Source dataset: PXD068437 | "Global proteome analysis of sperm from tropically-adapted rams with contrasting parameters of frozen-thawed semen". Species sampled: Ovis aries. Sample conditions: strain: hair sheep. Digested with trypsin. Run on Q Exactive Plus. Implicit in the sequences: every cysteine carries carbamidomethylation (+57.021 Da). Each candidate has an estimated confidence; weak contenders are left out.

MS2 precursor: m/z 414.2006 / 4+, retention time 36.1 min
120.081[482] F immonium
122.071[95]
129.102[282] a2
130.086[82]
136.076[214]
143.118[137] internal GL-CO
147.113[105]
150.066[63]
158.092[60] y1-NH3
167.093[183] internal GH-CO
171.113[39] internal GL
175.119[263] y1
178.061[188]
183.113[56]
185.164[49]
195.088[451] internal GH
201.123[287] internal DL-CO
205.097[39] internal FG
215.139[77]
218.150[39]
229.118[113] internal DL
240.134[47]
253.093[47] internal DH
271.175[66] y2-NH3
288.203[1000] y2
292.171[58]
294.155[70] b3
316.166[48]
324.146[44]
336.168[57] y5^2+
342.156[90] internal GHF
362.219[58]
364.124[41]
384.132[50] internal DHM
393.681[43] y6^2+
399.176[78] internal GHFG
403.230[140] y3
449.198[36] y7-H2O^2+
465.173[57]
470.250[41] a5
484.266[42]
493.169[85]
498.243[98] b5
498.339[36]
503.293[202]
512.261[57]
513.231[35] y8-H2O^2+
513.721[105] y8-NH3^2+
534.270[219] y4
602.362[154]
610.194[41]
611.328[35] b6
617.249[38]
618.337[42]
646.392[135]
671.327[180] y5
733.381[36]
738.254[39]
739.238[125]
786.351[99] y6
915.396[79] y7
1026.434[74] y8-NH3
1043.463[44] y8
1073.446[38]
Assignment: VGHFGLQEDHMDLR
Assignment confidence: almost certain, 99%
Next best: none close
Modifications: none
Formula: C71H108N22O22S
Precursor error: +0.2 ppm
Observed mass: 1652.773 Da
Stretches of unproven order: V1-H3, F4-G5